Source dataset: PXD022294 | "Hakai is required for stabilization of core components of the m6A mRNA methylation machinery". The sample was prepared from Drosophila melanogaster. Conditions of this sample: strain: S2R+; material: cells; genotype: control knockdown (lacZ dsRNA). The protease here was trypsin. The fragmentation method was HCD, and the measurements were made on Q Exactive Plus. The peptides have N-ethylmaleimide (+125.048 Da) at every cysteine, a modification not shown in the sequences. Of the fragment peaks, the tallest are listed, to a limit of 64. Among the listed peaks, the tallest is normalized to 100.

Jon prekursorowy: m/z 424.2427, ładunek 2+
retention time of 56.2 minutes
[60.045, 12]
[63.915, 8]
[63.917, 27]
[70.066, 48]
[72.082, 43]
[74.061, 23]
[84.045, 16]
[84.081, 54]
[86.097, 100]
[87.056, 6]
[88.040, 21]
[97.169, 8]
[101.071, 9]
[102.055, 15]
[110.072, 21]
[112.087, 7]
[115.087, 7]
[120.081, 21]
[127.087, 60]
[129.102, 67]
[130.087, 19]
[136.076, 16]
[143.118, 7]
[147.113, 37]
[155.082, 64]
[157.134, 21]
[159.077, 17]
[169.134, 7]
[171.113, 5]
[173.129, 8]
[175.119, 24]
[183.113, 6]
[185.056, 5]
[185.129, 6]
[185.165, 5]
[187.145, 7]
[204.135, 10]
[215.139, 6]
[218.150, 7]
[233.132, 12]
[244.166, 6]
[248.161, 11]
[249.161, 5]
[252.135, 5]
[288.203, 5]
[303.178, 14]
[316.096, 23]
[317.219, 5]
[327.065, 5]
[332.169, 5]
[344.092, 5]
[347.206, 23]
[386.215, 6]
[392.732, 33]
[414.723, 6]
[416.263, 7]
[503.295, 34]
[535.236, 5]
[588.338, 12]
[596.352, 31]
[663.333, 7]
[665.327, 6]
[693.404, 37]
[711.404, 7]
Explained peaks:
y1 +R 175.119
y3 +PN 386.215
y5 +PI 596.352
y6 +P 693.404
y6^2 347.206
b2 +GP 155.082
b3 +P 252.135
a2 127.087
imm(P) 70.066
imm(L/I) 86.097
imm(N) 87.056
imm(R-NH3) 112.087
Peptide candidates: {"GPPPIPNR": "likely"}
Neutral mass: 846.471 Da